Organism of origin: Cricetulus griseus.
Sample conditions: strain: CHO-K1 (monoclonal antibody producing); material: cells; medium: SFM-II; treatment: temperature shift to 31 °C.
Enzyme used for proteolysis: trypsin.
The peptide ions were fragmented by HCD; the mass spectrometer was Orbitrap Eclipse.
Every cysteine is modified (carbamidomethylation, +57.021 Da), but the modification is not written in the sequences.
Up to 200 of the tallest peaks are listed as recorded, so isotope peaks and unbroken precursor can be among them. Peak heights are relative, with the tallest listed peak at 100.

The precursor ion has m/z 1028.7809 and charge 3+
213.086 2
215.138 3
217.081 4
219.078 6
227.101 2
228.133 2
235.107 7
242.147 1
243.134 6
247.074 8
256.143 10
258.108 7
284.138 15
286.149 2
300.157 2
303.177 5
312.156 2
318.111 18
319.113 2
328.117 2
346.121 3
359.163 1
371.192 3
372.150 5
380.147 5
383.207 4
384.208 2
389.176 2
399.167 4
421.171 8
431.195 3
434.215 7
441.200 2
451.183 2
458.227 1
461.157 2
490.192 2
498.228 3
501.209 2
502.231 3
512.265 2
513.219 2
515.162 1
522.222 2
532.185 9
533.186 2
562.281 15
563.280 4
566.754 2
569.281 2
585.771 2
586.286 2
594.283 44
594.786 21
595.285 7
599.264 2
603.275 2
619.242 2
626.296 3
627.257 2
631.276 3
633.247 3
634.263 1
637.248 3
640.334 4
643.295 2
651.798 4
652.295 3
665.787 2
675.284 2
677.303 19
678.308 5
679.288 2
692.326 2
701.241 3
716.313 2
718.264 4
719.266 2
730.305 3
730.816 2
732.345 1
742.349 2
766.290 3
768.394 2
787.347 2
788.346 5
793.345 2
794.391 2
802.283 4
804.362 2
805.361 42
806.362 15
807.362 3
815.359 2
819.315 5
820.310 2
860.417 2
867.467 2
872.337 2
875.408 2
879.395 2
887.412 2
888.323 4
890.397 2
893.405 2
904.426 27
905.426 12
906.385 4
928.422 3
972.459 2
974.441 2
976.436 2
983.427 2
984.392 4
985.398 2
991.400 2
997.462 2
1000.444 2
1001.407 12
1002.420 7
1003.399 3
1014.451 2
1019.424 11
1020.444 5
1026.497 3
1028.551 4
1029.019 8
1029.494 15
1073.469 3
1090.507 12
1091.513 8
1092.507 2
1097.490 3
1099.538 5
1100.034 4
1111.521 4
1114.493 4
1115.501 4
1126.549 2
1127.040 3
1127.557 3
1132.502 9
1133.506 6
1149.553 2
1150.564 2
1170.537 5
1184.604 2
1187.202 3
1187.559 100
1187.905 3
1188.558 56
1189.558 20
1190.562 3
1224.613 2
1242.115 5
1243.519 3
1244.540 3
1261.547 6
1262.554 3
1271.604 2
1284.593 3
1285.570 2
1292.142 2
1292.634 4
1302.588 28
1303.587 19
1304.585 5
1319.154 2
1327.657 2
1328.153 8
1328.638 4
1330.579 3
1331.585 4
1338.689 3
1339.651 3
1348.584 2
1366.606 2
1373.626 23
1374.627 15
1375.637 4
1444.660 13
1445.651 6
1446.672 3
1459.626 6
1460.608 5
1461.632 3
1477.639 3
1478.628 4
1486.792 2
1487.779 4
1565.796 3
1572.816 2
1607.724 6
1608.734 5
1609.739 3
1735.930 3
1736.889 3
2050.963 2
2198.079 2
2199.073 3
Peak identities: y9 (1187.559); y9 iso1 (1188.558); y9^2+ (594.283); y6 (805.361); y10 (1302.588); y7 (904.426); y11 (1373.626); y9^2+ iso1 (594.786); y9 iso2 (1189.558); y10 iso1 (1303.587); y5 (677.303); y11 iso1 (1374.627); y4 (562.281); int. PW (284.138); y6 iso1 (806.362); y12 (1444.660); y8 (1090.507); y7 iso1 (905.426); b9-H2O (1001.407); b9 (1019.424); int. PW-CO (256.143); b5 (532.185); b10 (1132.502); int. YAAD (421.171); y8 iso1 (1091.513); y9^2+ iso2 (595.285); y3 (434.215); b3 (258.108); int. YA (235.107); b11 (1261.547); y13 (1607.724); b10 iso1 (1133.506); y12 iso1 (1445.651); b13-H2O (1459.626); int. LE (243.134); y5 iso1 (678.308); y13 iso1 (1608.734); b4 (372.150); y2 (303.177); b13-NH3 (1460.608); b7 (819.315); y9-NH3 (1170.537); int. SEY (380.147); y10 iso2 (1304.585); b6 (718.264); int. ES (217.081); y11 iso2 (1375.637); y10^2+ (651.798); b10-H2O iso1 (1115.501); b7-NH3 (802.283); b12-H2O iso1 (1331.585); int. DPW (399.167); int. PWV (383.207); b10-H2O (1114.493); b8-H2O (888.323); y4 iso1 (563.280); y13 iso2 (1609.739); int. PWVQD (626.296); int. ESE (346.121); y9 iso3 (1190.562); y10^2+ iso1 (652.295); b11 iso1 (1262.554); int. LE-CO (215.138); b12-H2O (1330.579); y6 iso2 (807.362); b6-NH3 (701.241); b12 (1348.584); y10-NH3 (1285.570); b6 iso1 (719.266); y13^2+ (804.362); y6-H2O (787.347); int. SEYA (451.183); y9-NH3^2+ (585.771); int. DP (213.086); int. NCW (461.157); b5 iso1 (533.186); int. VQ (228.133); int. PWV iso1 (384.208); y2-NH3 (286.149)
Interpretation: DAANCWTSLLESEYAADPWVQDQMQR
Confidence in the match: very high
Mods: only the fixed ones; Elemental formula: C132H194N36O46S2; Calculated monoisotopic mass: 3083.3389 Da; Intensity explained: 69%; Bonds covered: 21 of 25; Precursor neutral mass: 3083.321 Da